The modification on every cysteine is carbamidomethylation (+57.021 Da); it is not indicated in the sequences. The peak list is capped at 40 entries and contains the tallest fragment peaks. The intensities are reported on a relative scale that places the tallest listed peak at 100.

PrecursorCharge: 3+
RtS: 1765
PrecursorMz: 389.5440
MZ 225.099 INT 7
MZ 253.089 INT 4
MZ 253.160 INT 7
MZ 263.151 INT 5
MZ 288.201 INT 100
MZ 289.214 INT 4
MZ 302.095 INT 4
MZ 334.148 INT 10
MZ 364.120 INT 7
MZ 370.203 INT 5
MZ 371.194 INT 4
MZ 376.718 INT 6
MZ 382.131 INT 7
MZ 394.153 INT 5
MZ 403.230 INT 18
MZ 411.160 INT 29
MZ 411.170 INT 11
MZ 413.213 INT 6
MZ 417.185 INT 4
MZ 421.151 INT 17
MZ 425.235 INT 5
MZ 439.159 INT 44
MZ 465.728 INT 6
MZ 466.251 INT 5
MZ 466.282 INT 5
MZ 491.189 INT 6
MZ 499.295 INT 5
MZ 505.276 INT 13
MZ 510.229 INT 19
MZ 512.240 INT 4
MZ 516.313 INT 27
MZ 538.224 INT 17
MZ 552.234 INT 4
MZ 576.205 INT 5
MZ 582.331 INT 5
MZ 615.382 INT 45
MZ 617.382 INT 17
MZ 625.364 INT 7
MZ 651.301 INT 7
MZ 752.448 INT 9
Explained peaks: y2 288.201, y5 615.382, internal-GEDH 439.159, y4 516.313, y3 403.230, y6 752.448, internal-DH-CO 225.099, internal-EDH 382.131, b6 651.301, y6 2+ 376.718, y4-NH3 499.295, y7-H2O 2+ 425.235, internal-GED 302.095, internal-DH 253.089, b5 552.234
Candidates:
* LGEDHVLDIR, 99%
Mass error: +0.9 ppm
Explained intensity: 57%
Backbone bonds with an ion: 5 of 9
Protein: 7-cyano-7-deazaguanine synthase (queC, B8H3X3)
Protein positions: 69-78
Organism: Caulobacter vibrioides
Neutral mass: 1165.610 Da
Order not shown by the fragments: L1-D4, I9-R10

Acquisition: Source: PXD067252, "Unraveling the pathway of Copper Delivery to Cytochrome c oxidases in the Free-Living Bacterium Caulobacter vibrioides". The sample analysed here came from Caulobacter vibrioides NA1000. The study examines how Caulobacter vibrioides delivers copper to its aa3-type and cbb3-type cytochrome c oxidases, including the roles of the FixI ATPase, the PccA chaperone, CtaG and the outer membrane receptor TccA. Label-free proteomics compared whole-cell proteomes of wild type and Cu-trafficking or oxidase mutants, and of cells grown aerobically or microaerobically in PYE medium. Digestion protease: trypsin. MS used: timsTOF Pro.